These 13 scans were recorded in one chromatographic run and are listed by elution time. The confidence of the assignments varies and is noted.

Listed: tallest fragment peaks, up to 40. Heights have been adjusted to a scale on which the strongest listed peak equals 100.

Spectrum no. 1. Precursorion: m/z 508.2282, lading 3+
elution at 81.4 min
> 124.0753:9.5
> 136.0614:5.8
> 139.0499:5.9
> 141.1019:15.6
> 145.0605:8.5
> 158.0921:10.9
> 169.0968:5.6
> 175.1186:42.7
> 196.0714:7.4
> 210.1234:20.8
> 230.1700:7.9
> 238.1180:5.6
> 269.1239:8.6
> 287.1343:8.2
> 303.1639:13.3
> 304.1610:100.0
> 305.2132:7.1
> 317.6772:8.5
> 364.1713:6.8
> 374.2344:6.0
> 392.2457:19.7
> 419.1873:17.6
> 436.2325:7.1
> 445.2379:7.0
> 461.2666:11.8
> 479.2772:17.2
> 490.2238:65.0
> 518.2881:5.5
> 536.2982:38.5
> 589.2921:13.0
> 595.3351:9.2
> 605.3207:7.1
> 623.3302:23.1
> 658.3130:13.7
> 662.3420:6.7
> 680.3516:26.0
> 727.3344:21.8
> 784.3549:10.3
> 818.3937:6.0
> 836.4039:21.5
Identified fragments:
y1+ +R	175.1186
y2+ +E	304.1610
y3+ +D	419.1873
y4+ +A	490.2238
y5+ +V	589.2921
b1+ +[TMTpro]-S	392.2457
b2+ +S	479.2772
b3+ +G	536.2982
b4+ +S	623.3302
b5+ +G	680.3516
y1-NH3+	158.0921
y2-NH3+	287.1343
y6-H3PO4+	658.3130
b2-H2O+	461.2666
b3-H2O+	518.2881
b4-H2O+	605.3207
b5-H2O+	662.3420
b7-H3PO4+	836.4039
a4+	595.3351
int(SG)	145.0605
cleaved tag	305.2132
Proposed sequence: [TMTpro]-SSGSGSS[Phospho]VADER, 95%; [TMTpro]-SSGSGS[Phospho]SVADER, 5%
These differ only in where the modification sits.

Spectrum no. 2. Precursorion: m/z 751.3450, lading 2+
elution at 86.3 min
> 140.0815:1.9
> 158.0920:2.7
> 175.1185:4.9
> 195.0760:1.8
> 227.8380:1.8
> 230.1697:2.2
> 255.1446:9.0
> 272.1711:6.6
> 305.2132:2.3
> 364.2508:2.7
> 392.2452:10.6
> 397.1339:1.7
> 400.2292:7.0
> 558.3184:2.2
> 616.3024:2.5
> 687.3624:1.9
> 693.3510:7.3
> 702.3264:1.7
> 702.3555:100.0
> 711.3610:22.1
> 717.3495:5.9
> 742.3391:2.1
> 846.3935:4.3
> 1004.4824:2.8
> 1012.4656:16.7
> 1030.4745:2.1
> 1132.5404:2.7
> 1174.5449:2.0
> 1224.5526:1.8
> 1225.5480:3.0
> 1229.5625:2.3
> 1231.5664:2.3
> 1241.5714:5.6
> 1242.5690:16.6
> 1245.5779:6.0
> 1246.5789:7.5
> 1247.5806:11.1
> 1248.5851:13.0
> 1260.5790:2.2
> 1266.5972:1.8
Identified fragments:
y1+ +R	175.1185
y2+ +P	272.1711
y3+ +Q	400.2292
y5+ +SE	616.3024
y6+ +T	717.3495
y7+ +E	846.3935
b1+ +[TMTpro]-S	392.2452
y1-NH3+	158.0920
y2-NH3+	255.1446
y9-H3PO4+	1012.4656
b3-H3PO4+	558.3184
b4-H3PO4+	687.3624
b7-H3PO4+	1004.4824
b8-H3PO4+	1132.5404
a1+	364.2508
parent-H3PO4++	702.3555
parent-H2O++	742.3391
cleaved tag	305.2132
Proposed sequence: [TMTpro]-SPS[Phospho]ETSEQPR, 85%; [TMTpro]-S[Phospho]PSETSEQPR, 10%
These differ only in where the modification sits.

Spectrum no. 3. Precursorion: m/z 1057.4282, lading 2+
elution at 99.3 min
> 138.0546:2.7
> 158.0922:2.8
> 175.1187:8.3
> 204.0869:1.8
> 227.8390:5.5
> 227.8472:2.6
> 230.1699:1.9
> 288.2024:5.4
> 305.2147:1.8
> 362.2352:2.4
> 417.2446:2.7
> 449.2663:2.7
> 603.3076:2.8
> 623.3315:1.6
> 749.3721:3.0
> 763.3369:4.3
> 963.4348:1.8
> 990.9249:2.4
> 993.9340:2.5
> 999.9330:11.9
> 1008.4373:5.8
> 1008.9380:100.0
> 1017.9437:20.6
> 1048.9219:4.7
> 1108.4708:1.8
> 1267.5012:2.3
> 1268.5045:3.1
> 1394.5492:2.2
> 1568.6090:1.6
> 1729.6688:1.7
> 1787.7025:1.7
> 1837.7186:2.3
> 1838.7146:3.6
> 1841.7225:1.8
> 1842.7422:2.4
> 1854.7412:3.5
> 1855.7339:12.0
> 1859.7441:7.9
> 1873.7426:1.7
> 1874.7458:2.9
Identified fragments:
y1+ +R	175.1187
y2+ +L	288.2024
y3+ +E	417.2446
y5+ +GE	603.3076
y6+ +C[Carbamidomethyl]	763.3369
y10+	1267.5012
b1+ +[TMTpro]-G	362.2352
b2+ +S	449.2663
b4+ +SS	623.3315
y1-NH3+	158.0922
b6-H3PO4+	749.3721
parent-H3PO4++	1008.4373
parent-NH3++	1048.9219
cleaved tag	305.2147
y10+ isotope	1268.5045
Proposed sequence: [TMTpro]-GSSSGS[Phospho]C[Carbamidomethyl]SQEC[Carbamidomethyl]GEELR, 85%; anything else, 15%

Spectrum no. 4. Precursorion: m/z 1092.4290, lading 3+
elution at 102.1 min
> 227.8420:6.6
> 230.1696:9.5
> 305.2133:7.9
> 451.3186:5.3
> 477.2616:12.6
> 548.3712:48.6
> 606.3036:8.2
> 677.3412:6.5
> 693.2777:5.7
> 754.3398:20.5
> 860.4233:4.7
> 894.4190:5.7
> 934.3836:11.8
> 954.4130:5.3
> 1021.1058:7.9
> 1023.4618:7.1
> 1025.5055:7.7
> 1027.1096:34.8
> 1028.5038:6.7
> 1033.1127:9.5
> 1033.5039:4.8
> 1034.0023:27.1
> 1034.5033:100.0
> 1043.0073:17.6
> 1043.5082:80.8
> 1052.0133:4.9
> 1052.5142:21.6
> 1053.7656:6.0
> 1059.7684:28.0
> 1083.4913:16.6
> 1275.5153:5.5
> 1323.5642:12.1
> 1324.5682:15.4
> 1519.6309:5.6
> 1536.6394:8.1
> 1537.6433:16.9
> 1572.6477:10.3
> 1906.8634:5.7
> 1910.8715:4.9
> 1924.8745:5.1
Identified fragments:
y5+	693.2777
y8+ +PGS	934.3836
b6+	954.4130
y13-H3PO4+	1275.5153
y16-H3PO4+	1572.6477
b12-H3PO4++	754.3398
parent-H3PO4+++	1059.7684
cleaved tag	305.2133
Proposed sequence: [TMTpro]-TESGC[Carbamidomethyl]DAEGRAS[Phospho]PAEGSAGS[Phospho]PGSPTC[Carbamidomethyl]C[Carbamidomethyl]R, 45%; [TMTpro]-TESGC[Carbamidomethyl]DAEGRAS[Phospho]PAEGS[Phospho]AGSPGSPTC[Carbamidomethyl]C[Carbamidomethyl]R, 10%; anything else, 45%
These differ only in where the modification sits.

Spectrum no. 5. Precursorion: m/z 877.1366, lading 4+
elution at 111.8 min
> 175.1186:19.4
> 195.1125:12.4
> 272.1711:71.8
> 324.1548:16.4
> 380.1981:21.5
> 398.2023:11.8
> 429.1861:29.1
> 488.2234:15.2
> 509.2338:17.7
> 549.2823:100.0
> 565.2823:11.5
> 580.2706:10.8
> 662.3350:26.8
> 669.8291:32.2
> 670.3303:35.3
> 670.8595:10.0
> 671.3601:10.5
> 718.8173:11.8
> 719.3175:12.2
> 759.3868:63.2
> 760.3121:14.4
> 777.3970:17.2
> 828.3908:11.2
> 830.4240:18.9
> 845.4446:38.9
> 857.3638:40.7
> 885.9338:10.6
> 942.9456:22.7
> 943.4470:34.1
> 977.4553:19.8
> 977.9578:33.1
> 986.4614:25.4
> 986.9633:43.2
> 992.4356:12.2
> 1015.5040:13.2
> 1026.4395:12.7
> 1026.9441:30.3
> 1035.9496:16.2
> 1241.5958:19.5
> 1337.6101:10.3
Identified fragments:
y1+ +R	175.1186
y2+ +P	272.1711
y6+	760.3121
y7+ +P	857.3638
y7++	429.1861
y13++	718.8173
b2+ +[TMTpro]-ED	549.2823
b9++	670.8595
y5-H3PO4+	565.2823
y6-H3PO4+	662.3350
y7-H3PO4+	759.3868
y7-H3PO4++	380.1981
y8-H3PO4+	830.4240
y10-H3PO4+	1015.5040
y12-H3PO4+	1241.5958
y13-H3PO4++	669.8291
b12-H3PO4++	777.3970
b15-H3PO4++	942.9456
b16-H3PO4++	986.4614
b16-H2O++	1026.4395
b16-NH3++	1026.9441
int(PP)	195.1125
int(PPE)	324.1548
int(PPEGQ)	509.2338
int(PPEGQA)	580.2706
y13-H3PO4++ isotope	670.3303
b9++ isotope	671.3601
y13++ isotope	719.3175
b15-H3PO4++ isotope	943.4470
b16-H3PO4++ isotope	986.9633
Proposed sequence: [TMTpro]-EDPQARPLEGSS[Phospho]SEDSPPEGQAPPSHS[Phospho]PR, 40%; [TMTpro]-EDPQARPLEGS[Phospho]SSEDSPPEGQAPPSHS[Phospho]PR, 25%; [TMTpro]-EDPQARPLEGSSS[Phospho]EDSPPEGQAPPSHS[Phospho]PR, 10%; [TMTpro]-EDPQARPLEGSSSEDS[Phospho]PPEGQAPPSHS[Phospho]PR, 10%; anything else, 15%
These differ only in where the modification sits.

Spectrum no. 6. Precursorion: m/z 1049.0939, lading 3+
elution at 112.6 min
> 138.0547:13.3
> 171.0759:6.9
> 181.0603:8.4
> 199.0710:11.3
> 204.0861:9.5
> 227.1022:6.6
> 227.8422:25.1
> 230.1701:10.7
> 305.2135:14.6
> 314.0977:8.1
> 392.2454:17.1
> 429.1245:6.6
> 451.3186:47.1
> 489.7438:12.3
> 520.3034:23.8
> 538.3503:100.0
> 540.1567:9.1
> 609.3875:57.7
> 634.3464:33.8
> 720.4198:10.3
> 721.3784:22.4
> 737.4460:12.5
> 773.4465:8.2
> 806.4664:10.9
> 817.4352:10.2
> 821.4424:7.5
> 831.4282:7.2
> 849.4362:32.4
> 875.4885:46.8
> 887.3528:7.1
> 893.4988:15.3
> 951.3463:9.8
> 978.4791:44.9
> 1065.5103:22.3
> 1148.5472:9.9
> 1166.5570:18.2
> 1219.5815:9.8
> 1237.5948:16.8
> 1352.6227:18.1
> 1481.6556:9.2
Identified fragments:
y1+ +K[TMTpro]	451.3186
y2+ +S	538.3503
y3+ +A	609.3875
y4+ +Q	737.4460
b1+ +[TMTpro]-S	392.2454
b2+ +Q	520.3034
b3+ +N	634.3464
b4+ +S	721.3784
b5+ +Q	849.4362
b6+ +E	978.4791
b7+ +S	1065.5103
b8+ +T	1166.5570
b9+ +A	1237.5948
b10+ +D	1352.6227
b11+ +E	1481.6556
y4-NH3+	720.4198
y5-H3PO4+	806.4664
y6-H3PO4+	893.4988
b5-H2O+	831.4282
b8-H2O+	1148.5472
b9-H2O+	1219.5815
a5+	821.4424
cleaved tag	305.2135
Proposed sequence: [TMTpro]-SQNSQESTADES[Phospho]EDDM[Oxidation]SS[Phospho]QASK[TMTpro], 85%; [TMTpro]-SQNSQESTADES[Phospho]EDDM[Oxidation]S[Phospho]SQASK[TMTpro], 10%
These differ only in where the modification sits.

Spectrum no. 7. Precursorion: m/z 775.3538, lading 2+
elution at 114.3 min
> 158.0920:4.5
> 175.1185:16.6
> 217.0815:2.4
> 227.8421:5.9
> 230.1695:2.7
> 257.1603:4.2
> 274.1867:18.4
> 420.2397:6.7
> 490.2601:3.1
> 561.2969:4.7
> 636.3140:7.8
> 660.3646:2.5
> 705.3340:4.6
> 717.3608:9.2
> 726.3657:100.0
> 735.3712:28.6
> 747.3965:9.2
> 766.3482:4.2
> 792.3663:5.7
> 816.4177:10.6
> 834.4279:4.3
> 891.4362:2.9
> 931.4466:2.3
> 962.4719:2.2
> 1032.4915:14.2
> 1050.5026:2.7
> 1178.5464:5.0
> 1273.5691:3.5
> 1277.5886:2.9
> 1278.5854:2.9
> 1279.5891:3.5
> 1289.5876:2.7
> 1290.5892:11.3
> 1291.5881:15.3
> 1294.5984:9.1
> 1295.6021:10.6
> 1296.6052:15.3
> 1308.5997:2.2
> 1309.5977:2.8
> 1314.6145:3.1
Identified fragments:
y1+ +R	175.1185
y2+ +V	274.1867
y4+ +SE	490.2601
y5+ +A	561.2969
y6+ +V	660.3646
y7+ +S	747.3965
b1+ +[TMTpro]-D	420.2397
b3+ +TD	636.3140
y1-NH3+	158.0920
y2-NH3+	257.1603
y8-H3PO4+	816.4177
y9-H3PO4+	931.4466
y10-H3PO4+	1032.4915
b4-H3PO4+	705.3340
b5-H3PO4+	792.3663
b6-H3PO4+	891.4362
b7-H3PO4+	962.4719
b9-H3PO4+	1178.5464
parent-H3PO4++	726.3657
parent-H2O++	766.3482
int(TD)	217.0815
Proposed sequence: [TMTpro]-DTDS[Phospho]SVASEVR, 95%

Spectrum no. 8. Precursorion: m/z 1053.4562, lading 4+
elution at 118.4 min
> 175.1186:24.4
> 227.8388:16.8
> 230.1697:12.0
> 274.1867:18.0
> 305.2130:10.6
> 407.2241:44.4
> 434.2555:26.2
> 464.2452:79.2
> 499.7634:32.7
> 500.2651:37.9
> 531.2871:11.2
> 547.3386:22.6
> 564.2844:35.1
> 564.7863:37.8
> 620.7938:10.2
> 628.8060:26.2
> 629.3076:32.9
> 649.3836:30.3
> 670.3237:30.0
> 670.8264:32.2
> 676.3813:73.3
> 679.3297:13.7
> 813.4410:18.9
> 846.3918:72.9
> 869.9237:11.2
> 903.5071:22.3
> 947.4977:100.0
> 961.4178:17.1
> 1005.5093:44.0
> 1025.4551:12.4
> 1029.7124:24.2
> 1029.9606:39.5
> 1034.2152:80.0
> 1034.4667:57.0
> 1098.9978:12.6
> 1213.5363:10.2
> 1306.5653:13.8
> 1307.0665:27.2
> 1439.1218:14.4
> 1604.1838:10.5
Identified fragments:
y1+ +R	175.1186
y2+ +V	274.1867
y4+ +QE	531.2871
y7+ +GEE	846.3918
y8+ +D	961.4178
b1+ +[TMTpro]-E	434.2555
b2+ +L	547.3386
b3+ +E	676.3813
b4+ +H	813.4410
b4++	407.2241
b5++ +N	464.2452
b6++ +A	499.7634
b7++ +E	564.2844
b8++ +E	628.8060
b9++ +T	679.3297
b9-H2O++	670.3237
cleaved tag	305.2130
b6++ isotope	500.2651
b7++ isotope	564.7863
b8++ isotope	629.3076
b9-H2O++ isotope	670.8264
Proposed sequence: [TMTpro]-ELEHNAEETY[Phospho]GENDENTDDK[TMTpro]NNDGEEQEVR, 70%; [TMTpro]-ELEHNAEETYGENDENT[Phospho]DDK[TMTpro]NNDGEEQEVR, 10%; [TMTpro]-ELEHNAEET[Phospho]YGENDENTDDK[TMTpro]NNDGEEQEVR, 10%
These differ only in where the modification sits.

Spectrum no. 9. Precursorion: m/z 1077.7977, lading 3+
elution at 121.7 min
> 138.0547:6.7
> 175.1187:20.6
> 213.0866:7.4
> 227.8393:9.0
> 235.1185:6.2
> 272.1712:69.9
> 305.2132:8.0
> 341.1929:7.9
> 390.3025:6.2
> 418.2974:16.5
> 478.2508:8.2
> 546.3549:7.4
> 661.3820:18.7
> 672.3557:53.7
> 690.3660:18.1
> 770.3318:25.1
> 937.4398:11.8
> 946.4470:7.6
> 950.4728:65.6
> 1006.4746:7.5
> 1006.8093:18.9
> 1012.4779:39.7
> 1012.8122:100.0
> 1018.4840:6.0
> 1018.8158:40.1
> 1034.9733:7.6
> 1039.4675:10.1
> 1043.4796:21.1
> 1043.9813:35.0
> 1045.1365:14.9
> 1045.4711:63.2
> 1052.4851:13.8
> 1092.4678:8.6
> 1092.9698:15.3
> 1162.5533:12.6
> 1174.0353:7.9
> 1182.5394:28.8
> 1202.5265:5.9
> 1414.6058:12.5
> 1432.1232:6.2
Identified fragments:
y1+ +R	175.1187
y2+ +P	272.1712
y6+	770.3318
b1+ +[TMTpro]-L	418.2974
b2+ +Q	546.3549
b3+ +D	661.3820
b6+ +SSD	950.4728
b8+ +PD	1162.5533
y3-H3PO4+	341.1929
y4-H3PO4+	478.2508
y6-H3PO4+	672.3557
y20-H3PO4++	1092.4678
b20-H3PO4++	1182.5394
a1+	390.3025
parent-H3PO4+++	1045.1365
int(DP)	213.0866
int(PH)	235.1185
cleaved tag	305.2132
y20-H3PO4++ isotope	1092.9698
Proposed sequence: [TMTpro]-LQDSSDPDTGSEEEGSSRLS[Phospho]PPHS[Phospho]PR, 80%; anything else, 20%

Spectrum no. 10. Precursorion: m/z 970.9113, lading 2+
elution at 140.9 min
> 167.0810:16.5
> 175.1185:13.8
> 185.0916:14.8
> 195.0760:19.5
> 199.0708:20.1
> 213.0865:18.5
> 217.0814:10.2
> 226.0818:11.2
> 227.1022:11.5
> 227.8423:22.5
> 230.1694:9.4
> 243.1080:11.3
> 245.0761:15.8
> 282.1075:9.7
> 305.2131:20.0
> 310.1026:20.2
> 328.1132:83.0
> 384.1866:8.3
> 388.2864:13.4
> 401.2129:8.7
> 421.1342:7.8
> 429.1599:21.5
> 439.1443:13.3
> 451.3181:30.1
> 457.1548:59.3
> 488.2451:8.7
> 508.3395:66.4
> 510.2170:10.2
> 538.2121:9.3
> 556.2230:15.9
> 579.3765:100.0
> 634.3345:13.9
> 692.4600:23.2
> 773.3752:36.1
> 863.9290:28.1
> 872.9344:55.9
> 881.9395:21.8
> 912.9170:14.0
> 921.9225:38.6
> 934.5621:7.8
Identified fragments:
y1+ +R	175.1185
y3+ +PE	401.2129
y4+ +S	488.2451
y7+ +PTS	773.3752
b3+ +[TMTpro]-VDD	634.3345
y3-NH3+	384.1866
parent-H3PO4++	921.9225
cleaved tag	305.2131
Proposed sequence: [TMTpro]-VDDLS[Phospho]SS[Phospho]PTSSPER, 55%; [TMTpro]-VDDLSS[Phospho]S[Phospho]PTSSPER, 20%; [TMTpro]-VDDLS[Phospho]S[Phospho]SPTSSPER, 10%
These differ only in where the modification sits.

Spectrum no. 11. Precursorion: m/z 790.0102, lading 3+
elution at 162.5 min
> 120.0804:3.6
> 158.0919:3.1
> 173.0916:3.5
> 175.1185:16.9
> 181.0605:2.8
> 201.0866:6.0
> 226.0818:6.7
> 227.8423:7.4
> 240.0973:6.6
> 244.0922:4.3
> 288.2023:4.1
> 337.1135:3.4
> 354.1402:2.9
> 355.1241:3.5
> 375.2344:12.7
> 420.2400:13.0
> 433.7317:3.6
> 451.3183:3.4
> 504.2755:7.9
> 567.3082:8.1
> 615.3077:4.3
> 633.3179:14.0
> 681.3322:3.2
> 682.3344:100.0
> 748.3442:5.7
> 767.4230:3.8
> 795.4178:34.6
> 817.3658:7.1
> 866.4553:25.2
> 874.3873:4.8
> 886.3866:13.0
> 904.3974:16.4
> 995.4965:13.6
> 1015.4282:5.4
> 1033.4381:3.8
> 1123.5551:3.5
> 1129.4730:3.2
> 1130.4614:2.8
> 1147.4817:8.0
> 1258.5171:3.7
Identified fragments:
y1+ +R	175.1185
y2+ +L	288.2023
y3+ +S	375.2344
y4+ +E	504.2755
y5+ +E	633.3179
y6+ +D	748.3442
b1+ +[TMTpro]-D	420.2400
b2+ +F	567.3082
b3+ +D	682.3344
b4+ +I	795.4178
b5+ +A	866.4553
b6+ +E	995.4965
b7+ +Q	1123.5551
y1-NH3+	158.0919
y5-H2O+	615.3077
y7-H3PO4+	817.3658
y8-H3PO4+	904.3974
y9-H3PO4+	1033.4381
y10-H3PO4+	1147.4817
a4+	767.4230
int(AE-CO)	173.0916
int(AE)	201.0866
int(NE-H2O)	226.0818
int(NE)	244.0922
F immonium	120.0804
Proposed sequence: [TMTpro]-DFDIAEQNESS[Phospho]DEESLR, 90%; [TMTpro]-DFDIAEQNES[Phospho]SDEESLR, 10%
These differ only in where the modification sits.

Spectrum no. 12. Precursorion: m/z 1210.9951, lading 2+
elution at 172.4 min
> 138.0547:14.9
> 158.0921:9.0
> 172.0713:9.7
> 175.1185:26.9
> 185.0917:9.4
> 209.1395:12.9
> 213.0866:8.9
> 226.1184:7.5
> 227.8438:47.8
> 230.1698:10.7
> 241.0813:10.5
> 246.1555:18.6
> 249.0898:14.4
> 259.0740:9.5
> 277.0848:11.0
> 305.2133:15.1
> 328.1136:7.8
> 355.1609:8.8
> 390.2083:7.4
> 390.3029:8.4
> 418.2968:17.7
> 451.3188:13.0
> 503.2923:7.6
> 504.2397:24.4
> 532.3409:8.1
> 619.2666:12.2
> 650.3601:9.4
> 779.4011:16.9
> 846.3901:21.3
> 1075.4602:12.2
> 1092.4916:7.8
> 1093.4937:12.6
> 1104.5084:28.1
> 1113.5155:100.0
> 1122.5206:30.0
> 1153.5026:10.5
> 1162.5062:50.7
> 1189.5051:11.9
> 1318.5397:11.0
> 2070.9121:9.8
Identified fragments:
y1+ +R	175.1185
y3+ +QS	390.2083
y4+ +L	503.2923
y5+ +F	650.3601
y6+ +E	779.4011
b1+ +[TMTpro]-I	418.2968
b2+ +N	532.3409
y1-NH3+	158.0921
y9-H3PO4+	1092.4916
a1+	390.3029
cleaved tag	305.2133
Proposed sequence: [TMTpro]-INSS[Phospho]GESGDES[Phospho]DEFLQSR, 25%; [TMTpro]-INS[Phospho]SGESGDES[Phospho]DEFLQSR, 25%; [TMTpro]-INSSGES[Phospho]GDES[Phospho]DEFLQSR, 15%; [TMTpro]-INS[Phospho]SGES[Phospho]GDESDEFLQSR, 10%; anything else, 25%
These differ only in where the modification sits.

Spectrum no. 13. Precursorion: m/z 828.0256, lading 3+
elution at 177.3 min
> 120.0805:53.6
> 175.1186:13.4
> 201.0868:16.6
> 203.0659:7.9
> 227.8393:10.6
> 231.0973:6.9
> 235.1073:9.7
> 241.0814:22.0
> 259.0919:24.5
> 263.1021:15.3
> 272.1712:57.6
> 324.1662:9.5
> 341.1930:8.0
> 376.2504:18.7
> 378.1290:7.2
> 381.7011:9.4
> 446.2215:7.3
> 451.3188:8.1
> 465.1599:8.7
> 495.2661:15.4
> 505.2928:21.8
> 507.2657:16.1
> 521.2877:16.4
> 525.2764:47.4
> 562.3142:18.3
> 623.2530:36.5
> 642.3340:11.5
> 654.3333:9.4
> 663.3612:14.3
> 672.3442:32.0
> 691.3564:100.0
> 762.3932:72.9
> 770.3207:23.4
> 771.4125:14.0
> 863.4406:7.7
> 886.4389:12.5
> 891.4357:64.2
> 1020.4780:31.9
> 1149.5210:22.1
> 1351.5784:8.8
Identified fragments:
y1+ +R	175.1186
y2+ +P	272.1712
y5+ +PSS[Phospho]	623.2530
y6+ +F	770.3207
b1+ +[TMTpro]-A	376.2504
b2+ +E	505.2928
b3+ +G	562.3142
b4+ +E	691.3564
b5+ +A	762.3932
b6+ +E	891.4357
b7+ +E	1020.4780
b8+ +E	1149.5210
b10+ +SD	1351.5784
y3-H3PO4+	341.1930
y5-H3PO4+	525.2764
y6-H3PO4+	672.3442
y7-H3PO4+	771.4125
y8-H3PO4+	886.4389
a4+	663.3612
a6+	863.4406
int(EA)	201.0868
int(SD)	203.0659
int(EE-CO)	231.0973
int(DF-CO)	235.1073
int(EE-H2O)	241.0814
int(EE)	259.0919
int(DF)	263.1021
int(DFD)	378.1290
int(SDFD)	465.1599
F immonium	120.0805
Proposed sequence: [TMTpro]-AEGEAEEESDFDVFPSS[Phospho]PR, 98%

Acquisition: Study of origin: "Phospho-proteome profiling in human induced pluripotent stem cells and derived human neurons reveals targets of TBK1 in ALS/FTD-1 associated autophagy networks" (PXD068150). The sample comes from Homo sapiens. The study identifies TBK1 phosphorylation targets linked to ALS/FTD by comparing isogenic induced pluripotent stem cell lines with different TBK1 genotypes, both as proliferating stem cells and as induced excitatory neurons. Samples were multiplexed with TMTpro 18-plex labels and analysed by phosphoproteomics normalised to protein abundance. Recorded for this sample: method: TMTpro 18-plex, Orbitrap HCD MS2. Digestion was done with trypsin. Method used for fragmentation: HCD.